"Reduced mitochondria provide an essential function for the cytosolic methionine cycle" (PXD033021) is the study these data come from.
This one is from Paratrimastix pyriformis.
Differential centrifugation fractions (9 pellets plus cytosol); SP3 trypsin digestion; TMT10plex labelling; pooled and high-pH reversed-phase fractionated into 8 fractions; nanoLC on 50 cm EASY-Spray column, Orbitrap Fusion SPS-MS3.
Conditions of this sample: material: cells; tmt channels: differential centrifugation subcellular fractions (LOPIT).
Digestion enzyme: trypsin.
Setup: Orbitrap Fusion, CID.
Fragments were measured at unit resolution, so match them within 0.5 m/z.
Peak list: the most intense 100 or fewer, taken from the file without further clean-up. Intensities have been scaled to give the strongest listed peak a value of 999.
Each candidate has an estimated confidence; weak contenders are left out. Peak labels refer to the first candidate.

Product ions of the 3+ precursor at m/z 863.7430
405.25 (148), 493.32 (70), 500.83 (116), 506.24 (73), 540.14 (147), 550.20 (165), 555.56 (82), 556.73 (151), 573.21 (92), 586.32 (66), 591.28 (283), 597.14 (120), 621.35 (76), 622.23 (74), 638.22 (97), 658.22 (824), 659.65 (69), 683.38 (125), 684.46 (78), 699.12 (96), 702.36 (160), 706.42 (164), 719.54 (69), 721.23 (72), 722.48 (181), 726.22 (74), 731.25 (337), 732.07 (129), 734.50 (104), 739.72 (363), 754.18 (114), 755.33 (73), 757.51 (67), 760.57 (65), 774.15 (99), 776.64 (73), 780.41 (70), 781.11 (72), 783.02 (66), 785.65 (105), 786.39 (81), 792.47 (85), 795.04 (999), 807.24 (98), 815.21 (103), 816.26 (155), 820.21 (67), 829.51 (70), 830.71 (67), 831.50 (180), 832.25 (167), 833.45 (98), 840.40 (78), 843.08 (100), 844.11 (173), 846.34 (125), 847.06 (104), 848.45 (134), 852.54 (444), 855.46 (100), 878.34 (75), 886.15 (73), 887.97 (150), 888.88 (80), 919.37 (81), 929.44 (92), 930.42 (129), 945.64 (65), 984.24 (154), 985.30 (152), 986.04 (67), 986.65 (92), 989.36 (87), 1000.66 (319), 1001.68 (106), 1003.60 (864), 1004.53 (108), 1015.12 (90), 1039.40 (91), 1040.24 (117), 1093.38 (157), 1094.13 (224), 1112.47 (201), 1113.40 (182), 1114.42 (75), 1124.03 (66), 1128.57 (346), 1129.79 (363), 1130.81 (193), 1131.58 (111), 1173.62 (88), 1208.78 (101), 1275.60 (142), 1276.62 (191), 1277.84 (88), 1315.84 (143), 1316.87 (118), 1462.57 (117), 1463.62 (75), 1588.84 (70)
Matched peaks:
- y3 +TQ[Deamidated]R, 405.25
- y4 +W, 591.28
- y7 +DDY, 984.24
- y8 +Q, 1112.47
- y8^2+, 556.73
- y9 +Y, 1275.60
- y9^2+, 638.22
- y10^2+ +W, 731.25
- y13^2+ +NAQ, 887.97
- y17^2+, 1129.79
- b4, 702.36
- b6 +LN, 929.44
- b8 +AQ, 1128.57
- b9^2+ +W, 658.22
- b10^2+ +Y, 739.72
- b11-NH3, 1588.84
- b3 or y4-H2O, 573.21
First choice: [TMT6plex]-TLEELNAQWYQDDYWTQ[Deamidated]R
P(correct): 95%
Modifications: a TMT 6/10/11-plex tag on the N-terminus and deamidation on Q17 | Precursor mass error: +1.9 ppm | Bond coverage: 10 of 17 | Source protein: Trehalase (PAPYR_6111, A0ABQ8UFV5) | Protein positions: 1023-1040 | Observed mass: 2588.207 Da